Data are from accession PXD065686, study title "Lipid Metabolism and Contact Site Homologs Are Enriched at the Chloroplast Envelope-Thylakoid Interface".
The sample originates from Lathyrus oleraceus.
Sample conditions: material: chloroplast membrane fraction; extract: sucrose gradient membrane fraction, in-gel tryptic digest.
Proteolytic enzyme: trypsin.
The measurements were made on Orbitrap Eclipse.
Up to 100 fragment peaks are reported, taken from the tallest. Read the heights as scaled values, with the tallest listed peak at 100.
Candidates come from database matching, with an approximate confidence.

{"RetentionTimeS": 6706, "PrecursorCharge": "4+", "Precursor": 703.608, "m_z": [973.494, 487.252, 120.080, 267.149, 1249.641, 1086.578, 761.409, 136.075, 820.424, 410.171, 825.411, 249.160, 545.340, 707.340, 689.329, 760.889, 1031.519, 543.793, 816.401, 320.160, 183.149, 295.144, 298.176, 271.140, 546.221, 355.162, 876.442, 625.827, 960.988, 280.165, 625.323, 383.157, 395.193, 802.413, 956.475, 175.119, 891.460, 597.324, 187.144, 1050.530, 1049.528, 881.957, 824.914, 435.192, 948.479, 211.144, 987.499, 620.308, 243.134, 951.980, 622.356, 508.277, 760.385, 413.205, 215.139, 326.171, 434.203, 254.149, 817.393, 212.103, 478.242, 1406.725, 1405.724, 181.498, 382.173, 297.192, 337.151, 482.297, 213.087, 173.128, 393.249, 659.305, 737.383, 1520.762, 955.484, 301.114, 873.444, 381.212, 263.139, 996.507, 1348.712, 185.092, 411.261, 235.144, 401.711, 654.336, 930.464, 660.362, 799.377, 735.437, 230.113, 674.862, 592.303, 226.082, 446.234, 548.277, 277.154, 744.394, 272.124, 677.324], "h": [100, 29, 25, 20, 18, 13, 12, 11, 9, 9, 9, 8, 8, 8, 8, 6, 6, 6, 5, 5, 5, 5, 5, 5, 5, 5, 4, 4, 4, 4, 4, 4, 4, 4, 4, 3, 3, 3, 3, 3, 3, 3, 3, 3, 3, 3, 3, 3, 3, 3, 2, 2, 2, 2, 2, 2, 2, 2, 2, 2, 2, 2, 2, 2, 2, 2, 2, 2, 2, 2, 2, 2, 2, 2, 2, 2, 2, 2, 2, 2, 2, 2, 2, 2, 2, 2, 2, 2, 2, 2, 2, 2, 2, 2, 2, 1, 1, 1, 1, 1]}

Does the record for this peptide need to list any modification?
Yes, namely deamidation on N13.

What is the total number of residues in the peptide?
It contains 25 residues.

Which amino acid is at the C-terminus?
The residue is arginine (R).

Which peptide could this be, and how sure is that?
FFDPLSLAGTIEN[+0.9840]GVYIPDTDKLER - 95%

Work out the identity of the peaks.
120.080 → imm(F)
136.075 → imm(Y)
175.119 → y1
183.149 → int PL-CO
185.092 → int DP-CO
187.144 → int TI-CO
211.144 → int PL
212.103 → int AGT-H2O
213.087 → int DP
215.139 → int TI
230.113 → int AGT
235.144 → int VY-CO
243.134 → int IE
249.160 → int YI-CO
263.139 → int VY
267.149 → a2
272.124 → int N[+0.9840]GV
277.154 → int YI
280.165 → int PLS-H2O
295.144 → b2
298.176 → int PLS
320.160 → int GVY
326.171 → int DPL
381.212 → y6(2+)
382.173 → a3
410.171 → b3
411.261 → int PLSL
413.205 → int DPLS
478.242 → y8-H2O(2+)
482.297 → int PLSLA
487.252 → y8(2+)
543.793 → y9(2+)
545.340 → y4
620.308 → b5
625.323 → y10(2+)
625.827 → y10(2+)+i
660.362 → y5
674.862 → y11(2+)
689.329 → b6-H2O
707.340 → b6
744.394 → y6-NH3
760.889 → y13(2+)
761.409 → y6
802.413 → b7-H2O
816.401 → y14-H2O(2+)
820.424 → b7
825.411 → y14(2+)
873.444 → b8-H2O
876.442 → y7
891.460 → b8
930.464 → b9-H2O
948.479 → b9
951.980 → y17-H2O(2+)
955.484 → y8-H2O
956.475 → y8-NH3
960.988 → y17(2+)
973.494 → y8
987.499 → y18-H2O(2+)
996.507 → y18(2+)
1031.519 → b10-H2O
1049.528 → b10
1050.530 → b10+i
1086.578 → y9
1249.641 → y10
1348.712 → y11
1405.724 → y12
1406.725 → y12+i
1520.762 → y13

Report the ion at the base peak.
At m/z 973.494: y8, corresponding to the last 8 residues (PDTDKLER), charge 1+.

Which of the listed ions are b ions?
b2, b3, b5, b6, b7, b8, b9 and b10.

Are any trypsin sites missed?
1, namely after K22.